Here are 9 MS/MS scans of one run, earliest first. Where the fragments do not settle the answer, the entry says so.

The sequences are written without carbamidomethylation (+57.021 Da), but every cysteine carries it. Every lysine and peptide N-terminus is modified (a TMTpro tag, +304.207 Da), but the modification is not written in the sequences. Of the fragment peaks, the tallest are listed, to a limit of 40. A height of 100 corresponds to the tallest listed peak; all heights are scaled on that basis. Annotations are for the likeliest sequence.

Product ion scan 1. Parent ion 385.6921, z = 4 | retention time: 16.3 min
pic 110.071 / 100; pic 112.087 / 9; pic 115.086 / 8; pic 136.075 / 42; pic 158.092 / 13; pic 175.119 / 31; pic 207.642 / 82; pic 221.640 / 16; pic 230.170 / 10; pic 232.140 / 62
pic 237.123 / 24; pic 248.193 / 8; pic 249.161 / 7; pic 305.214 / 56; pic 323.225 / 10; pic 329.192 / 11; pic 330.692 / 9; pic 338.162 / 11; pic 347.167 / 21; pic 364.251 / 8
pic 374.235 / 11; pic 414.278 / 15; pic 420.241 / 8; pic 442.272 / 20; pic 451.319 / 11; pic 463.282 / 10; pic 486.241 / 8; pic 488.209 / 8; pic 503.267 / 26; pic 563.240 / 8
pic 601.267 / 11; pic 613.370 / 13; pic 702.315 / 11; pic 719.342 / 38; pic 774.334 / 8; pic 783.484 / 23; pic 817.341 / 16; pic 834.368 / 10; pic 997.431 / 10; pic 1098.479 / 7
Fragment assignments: 175.119 (y1 +R); 232.140 (y2 +G); 347.167 (y3 +D); 503.267 (y4 +R); 719.342 (y6 +TD); 834.368 (y7 +D); 997.431 (y8 +Y); 1098.479 (y9 +T); 442.272 (b1 +H); 221.640 (b1²⁺); 158.092 (y1-NH3); 486.241 (y4-NH3); 601.267 (y5-NH3); 702.315 (y6-NH3); 817.341 (y7-NH3); 414.278 (a1); 488.209 (int DTDR); 110.071 (immonium H); 112.087 (immonium R-NH3); 136.075 (immonium Y); 305.214 (whole tag)
ID: HTYDTDRDGR [99%]
Monoisotopic mass: 1538.7398 Da
Taxon: Mus musculus
Termini: one end was not made by the enzyme

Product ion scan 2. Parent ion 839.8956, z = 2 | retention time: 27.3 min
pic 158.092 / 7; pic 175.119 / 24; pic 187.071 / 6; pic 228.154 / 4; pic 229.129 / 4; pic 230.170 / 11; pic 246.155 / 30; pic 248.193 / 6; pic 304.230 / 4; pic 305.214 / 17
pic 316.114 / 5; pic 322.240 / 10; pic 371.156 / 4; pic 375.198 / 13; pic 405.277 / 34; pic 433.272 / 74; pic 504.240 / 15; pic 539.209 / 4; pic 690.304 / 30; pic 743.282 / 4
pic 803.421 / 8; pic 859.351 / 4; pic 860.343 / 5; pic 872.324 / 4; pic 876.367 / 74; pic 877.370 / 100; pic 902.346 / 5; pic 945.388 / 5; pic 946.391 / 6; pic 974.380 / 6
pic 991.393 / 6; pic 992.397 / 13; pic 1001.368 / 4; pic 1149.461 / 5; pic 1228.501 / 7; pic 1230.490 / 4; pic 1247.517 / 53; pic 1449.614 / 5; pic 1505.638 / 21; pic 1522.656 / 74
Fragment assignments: 175.119 (y1 +R); 246.155 (y2 +A); 375.198 (y3 +E); 504.240 (y4 +E); 690.304 (y6 +GE); 876.367 (y8 +GE); 991.393 (y9 +N[Deamidated]); 1149.461 (y11 +GT); 433.272 (b1 +Q); 803.421 (b5); 158.092 (y1-NH3); 229.129 (y2-NH3); 1228.501 (y12-H2O); 405.277 (a1); 187.071 (int GE); 316.114 (int EGE); 371.156 (int PGTN[Deamidated]); 305.214 (whole tag)
ID: QPGTN[Deamidated]GEGEEEAR [99%]
Monoisotopic mass: 1677.7767 Da
Taxon: Mus musculus

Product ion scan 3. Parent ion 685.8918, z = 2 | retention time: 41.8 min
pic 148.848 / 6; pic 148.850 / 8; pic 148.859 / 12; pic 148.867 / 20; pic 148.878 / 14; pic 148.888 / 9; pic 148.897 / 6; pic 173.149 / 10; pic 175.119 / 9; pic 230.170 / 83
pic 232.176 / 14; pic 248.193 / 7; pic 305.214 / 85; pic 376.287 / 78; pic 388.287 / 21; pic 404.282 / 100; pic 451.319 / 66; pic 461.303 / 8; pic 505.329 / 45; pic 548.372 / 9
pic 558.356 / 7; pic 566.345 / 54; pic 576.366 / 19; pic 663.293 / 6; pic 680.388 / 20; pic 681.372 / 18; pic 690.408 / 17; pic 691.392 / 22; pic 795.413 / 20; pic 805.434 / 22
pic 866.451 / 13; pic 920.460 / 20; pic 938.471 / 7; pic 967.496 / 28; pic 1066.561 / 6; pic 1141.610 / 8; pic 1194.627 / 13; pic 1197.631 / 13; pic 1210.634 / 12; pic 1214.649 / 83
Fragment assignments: 451.319 (y1 +K); 566.345 (y2 +D); 681.372 (y3 +N[Deamidated]); 795.413 (y4 +N); 866.451 (y5 +A); 967.496 (y6 +T); 404.282 (b1 +V); 505.329 (b2 +T); 576.366 (b3 +A); 690.408 (b4 +N); 805.434 (b5 +N[Deamidated]); 920.460 (b6 +D); 558.356 (b3-H2O); 376.287 (a1); 548.372 (a3); 305.214 (whole tag)
ID: VTANN[Deamidated]DK [85%] or VTAN[Deamidated]NDK [15%]
These differ only in where the modification sits.
Monoisotopic mass: 1369.7698 Da
Taxon: Mus musculus

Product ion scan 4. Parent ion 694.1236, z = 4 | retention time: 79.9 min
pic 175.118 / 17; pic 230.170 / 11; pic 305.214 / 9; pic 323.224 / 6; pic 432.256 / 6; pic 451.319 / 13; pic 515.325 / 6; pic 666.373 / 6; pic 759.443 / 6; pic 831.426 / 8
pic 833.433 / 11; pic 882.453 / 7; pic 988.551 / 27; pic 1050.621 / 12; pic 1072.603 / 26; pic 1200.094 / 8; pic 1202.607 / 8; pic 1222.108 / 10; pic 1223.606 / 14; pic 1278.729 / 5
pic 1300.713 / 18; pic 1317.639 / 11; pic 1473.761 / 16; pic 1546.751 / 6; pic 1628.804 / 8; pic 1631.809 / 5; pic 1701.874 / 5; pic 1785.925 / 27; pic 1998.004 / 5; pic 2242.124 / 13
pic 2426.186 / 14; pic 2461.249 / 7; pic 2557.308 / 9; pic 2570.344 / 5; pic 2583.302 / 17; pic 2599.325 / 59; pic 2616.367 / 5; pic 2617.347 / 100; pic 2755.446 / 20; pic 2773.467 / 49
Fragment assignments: nothing assigned
ID: no confident match

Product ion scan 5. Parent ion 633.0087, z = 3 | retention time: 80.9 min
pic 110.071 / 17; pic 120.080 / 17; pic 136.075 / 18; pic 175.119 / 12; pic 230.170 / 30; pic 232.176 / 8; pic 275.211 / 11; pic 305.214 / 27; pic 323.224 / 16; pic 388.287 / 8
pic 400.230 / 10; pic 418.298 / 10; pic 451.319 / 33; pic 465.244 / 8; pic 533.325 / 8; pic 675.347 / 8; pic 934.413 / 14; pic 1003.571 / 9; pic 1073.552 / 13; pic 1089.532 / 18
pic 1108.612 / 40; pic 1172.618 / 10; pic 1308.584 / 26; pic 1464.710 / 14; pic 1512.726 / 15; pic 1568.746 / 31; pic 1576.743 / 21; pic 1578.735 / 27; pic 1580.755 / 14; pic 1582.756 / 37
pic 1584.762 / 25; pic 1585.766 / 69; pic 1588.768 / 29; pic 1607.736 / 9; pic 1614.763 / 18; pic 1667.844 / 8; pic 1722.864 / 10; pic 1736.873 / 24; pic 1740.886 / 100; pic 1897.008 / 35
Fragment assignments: 451.319 (y1 +K); 1073.552 (y8); 1172.618 (y9 +V); 465.244 (b1 +C); 1089.532 (b7); 1897.008 (parent); 120.080 (immonium F); 305.214 (whole tag)
ID: CFIVGADNVGSK and a sodium ion in place of a proton (+21.982 Da), position not fixed by the fragments [40%]

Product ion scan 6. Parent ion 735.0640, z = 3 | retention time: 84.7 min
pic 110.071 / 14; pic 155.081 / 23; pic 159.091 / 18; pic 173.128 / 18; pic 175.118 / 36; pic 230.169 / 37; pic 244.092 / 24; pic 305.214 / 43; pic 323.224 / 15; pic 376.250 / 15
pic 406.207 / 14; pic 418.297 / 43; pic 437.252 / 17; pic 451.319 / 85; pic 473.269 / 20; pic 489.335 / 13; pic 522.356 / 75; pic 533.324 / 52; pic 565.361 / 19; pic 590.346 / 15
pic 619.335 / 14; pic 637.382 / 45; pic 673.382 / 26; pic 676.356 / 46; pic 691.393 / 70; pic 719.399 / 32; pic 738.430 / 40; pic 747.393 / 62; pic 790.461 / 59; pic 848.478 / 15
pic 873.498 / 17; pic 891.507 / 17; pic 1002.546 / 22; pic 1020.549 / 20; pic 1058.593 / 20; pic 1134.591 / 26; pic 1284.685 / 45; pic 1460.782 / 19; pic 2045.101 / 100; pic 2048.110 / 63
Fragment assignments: 451.319 (y1 +K); 522.356 (y2 +A); 637.382 (y3 +D); 738.430 (y4 +T); 418.297 (b1 +I); 533.324 (b2 +N[Deamidated]); 590.346 (b3 +G); 691.393 (b4 +T); 790.461 (b5 +V); 891.507 (b6 +T); 1020.549 (b7 +E); 1134.591 (b8 +N); 673.382 (b4-H2O); 873.498 (b6-H2O); 1002.546 (b7-H2O); 244.092 (int EN); 305.214 (whole tag)
ID: IN[Deamidated]GTVTENMSLTDAK [99%]
Monoisotopic mass: 2202.1699 Da
Taxon: Mus musculus

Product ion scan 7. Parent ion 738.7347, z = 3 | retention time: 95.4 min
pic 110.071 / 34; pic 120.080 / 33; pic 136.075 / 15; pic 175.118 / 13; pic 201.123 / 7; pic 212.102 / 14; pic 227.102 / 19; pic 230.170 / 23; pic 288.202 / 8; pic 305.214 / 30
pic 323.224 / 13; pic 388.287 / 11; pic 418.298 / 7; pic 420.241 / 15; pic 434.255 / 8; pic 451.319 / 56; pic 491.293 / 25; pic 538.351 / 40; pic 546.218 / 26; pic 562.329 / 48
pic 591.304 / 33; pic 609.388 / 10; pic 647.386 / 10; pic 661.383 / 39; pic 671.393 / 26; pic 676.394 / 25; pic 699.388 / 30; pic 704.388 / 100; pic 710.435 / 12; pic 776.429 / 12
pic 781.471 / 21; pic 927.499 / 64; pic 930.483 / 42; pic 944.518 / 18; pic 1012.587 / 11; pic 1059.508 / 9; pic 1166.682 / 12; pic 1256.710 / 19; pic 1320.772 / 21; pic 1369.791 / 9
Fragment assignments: 451.319 (y1 +K); 538.351 (y2 +S); 609.388 (y3 +A); 710.435 (y4 +T); 781.471 (y5 +A); 420.241 (b1 +N[Deamidated]); 591.304 (b3 +GN); 704.388 (b4 +L); 930.483 (b6 +PE); 676.394 (a4); 546.218 (int PEFGD); 120.080 (immonium F); 305.214 (whole tag)
ID: N[Deamidated]GNLPEFGDAIATASK [98%]
Monoisotopic mass: 2213.1825 Da
Taxon: Mus musculus

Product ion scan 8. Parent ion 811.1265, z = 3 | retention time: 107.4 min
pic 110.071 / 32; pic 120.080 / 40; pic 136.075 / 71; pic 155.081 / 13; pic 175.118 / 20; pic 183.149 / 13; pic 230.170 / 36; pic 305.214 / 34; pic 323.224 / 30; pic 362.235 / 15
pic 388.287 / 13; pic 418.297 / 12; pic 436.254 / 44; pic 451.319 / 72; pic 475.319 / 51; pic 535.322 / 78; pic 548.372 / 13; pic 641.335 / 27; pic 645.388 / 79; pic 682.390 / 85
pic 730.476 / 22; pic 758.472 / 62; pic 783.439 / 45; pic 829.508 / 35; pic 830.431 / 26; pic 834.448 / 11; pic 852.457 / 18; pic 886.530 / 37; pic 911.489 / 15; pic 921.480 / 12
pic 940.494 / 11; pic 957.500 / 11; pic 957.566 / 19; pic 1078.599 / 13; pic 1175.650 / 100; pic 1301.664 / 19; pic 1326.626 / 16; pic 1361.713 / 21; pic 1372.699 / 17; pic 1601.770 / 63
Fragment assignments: 175.118 (y1 +R); 641.335 (y7); 1078.599 (y12); 1175.650 (y13 +P); 1361.713 (y15 +GE); 362.235 (b1 +G); 475.319 (b2 +L); 645.388 (b4 +P[Oxidation]G); 758.472 (b5 +I); 829.508 (b6 +A); 886.530 (b7 +G); 957.566 (b8 +A); 730.476 (a5); 535.322 (int PGPLGI); 305.214 (whole tag)
ID: GLP[Oxidation]GIAGALGEPGPLGISGPPGAR [75%]

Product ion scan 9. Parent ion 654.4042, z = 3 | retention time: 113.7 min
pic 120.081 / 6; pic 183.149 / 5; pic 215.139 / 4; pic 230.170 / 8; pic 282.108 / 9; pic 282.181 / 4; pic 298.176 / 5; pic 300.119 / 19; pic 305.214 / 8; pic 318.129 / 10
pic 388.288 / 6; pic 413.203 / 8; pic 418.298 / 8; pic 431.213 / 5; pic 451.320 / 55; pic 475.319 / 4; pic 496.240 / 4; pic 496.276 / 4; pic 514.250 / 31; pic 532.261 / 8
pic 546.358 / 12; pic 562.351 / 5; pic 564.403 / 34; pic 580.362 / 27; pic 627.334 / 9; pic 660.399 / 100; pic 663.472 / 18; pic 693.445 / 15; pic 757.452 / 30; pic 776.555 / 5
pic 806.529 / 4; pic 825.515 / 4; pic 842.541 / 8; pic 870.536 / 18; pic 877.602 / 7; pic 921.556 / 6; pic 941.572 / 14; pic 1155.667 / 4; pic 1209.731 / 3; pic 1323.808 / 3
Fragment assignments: 451.320 (y1 +K); 580.362 (y2 +E); 693.445 (y3 +L); 806.529 (y4 +L); 921.556 (y5 +D); 418.298 (b1 +I); 475.319 (b2 +G); 546.358 (b3 +A); 660.399 (b4 +N); 757.452 (b5 +P); 870.536 (b6 +L); 941.572 (b7 +A); 1155.667 (b9 +VD); 562.351 (y2-H2O); 842.541 (a6); 282.181 (int PLA); 496.276 (int PLAVD); 305.214 (whole tag)
ID: IGANPLAVDLLEK [99%]
Monoisotopic mass: 1960.1854 Da
Taxon: Mus musculus
Termini: one end was not made by the enzyme

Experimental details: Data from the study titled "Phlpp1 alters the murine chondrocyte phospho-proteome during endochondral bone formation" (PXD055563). Source organism: Mus musculus. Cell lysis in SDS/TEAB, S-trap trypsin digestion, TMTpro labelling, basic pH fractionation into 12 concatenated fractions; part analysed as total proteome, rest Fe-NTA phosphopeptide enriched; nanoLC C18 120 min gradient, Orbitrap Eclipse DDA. Sample details: material: chondrocytes; extract: total protein (unenriched); fraction: 12. The digest was prepared with trypsin.